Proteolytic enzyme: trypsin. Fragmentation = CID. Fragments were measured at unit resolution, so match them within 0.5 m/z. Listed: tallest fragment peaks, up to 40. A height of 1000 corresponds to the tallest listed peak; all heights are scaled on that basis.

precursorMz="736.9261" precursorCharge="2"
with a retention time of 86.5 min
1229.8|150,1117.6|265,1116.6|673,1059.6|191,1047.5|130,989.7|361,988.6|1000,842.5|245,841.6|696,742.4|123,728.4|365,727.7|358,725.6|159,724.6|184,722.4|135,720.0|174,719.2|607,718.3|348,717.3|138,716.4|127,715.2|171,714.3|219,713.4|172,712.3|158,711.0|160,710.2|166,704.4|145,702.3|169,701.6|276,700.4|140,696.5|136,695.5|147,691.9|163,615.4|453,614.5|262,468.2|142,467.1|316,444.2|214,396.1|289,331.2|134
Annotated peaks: y3 (331.2), b4-H2O (396.1), y4 (444.2), b5-H2O (467.1), y12²⁺ (615.4), b7-H2O (713.4), b7-NH3 (714.3), parent-H2O²⁺ (727.7), y7 (742.4), y8 (841.6), y8 M+1 (842.5), y9 (988.6), y9 M+1 (989.7), y10 (1059.6), y11 (1116.6), y11 M+1 (1117.6), y12 (1229.8)
Peptide: ENIGAFVNALLLAK (high, 99%)
Modified residues: none
Chemical formula: C68H113N17O19
Mass error: -1.5 ppm
Intensity explained: 56%
Bonds covered: 8 of 13
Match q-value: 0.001
Precursor neutral mass: 1471.838 Da